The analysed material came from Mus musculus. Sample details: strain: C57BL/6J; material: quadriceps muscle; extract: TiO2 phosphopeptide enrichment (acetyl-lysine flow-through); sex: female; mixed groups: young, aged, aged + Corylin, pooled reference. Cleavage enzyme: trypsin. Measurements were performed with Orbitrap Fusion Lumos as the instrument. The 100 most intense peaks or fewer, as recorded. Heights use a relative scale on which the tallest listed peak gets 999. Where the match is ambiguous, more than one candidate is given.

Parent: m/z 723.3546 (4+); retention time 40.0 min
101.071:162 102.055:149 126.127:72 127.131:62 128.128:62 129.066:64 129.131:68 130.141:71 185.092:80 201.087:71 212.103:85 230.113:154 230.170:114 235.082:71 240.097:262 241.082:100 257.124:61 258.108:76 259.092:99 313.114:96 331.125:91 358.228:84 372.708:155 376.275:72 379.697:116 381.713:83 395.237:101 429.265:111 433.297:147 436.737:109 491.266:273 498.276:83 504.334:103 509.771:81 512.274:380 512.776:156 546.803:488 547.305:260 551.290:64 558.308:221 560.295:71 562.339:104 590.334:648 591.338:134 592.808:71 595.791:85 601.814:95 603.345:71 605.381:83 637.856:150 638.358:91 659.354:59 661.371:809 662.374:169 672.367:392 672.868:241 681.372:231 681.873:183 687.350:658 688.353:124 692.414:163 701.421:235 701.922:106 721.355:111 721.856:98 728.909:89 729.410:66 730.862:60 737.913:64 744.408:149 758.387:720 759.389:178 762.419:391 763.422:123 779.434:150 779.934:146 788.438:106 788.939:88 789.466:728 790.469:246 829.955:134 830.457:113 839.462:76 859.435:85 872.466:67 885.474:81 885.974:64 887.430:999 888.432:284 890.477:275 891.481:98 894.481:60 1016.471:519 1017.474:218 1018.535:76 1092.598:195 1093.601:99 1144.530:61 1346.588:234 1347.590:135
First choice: (+229.16)-SSSVATQQTTLSS(+79.97)IPS(+79.97)HPSTAGK(+229.16) (85%); or (+229.16)-SSSVATQQTTLS(+79.97)SIPS(+79.97)HPSTAGK(+229.16) (10%)
The fragments leave the site open.
Error: -1.2 ppm; Explained intensity: 40%; Observed mass: 2889.389 Da
Fragment ions (first sequence):
  101.071 imm Q
  126.127 tag reporter
  127.131 tag reporter
  128.128 tag reporter
  129.131 tag reporter
  130.141 tag reporter
  212.103 int(TAG-18)
  230.113 int(TAG)
  230.170 tag ion
  376.275 y1
  395.237 y6^2+
  433.297 y2
  491.266 b3
  498.276 y8-98^2+
  504.334 y3
  546.803 y9-98^2+
  547.305 y9-98^2+ isotope
  562.339 a4
  590.334 b4
  591.338 b4 isotope
  595.791 y9^2+
  603.345 y10-98^2+
  605.381 y4
  661.371 b5
  662.374 b5 isotope
  692.414 y5
  744.408 b6-18
  762.419 b6
  763.422 b6 isotope
  789.466 y6
  790.469 y6 isotope
  872.466 b7-18
  890.477 b7
  891.481 b7 isotope
  1018.535 b8
  1092.598 y9-98
  1093.601 y9-98 isotope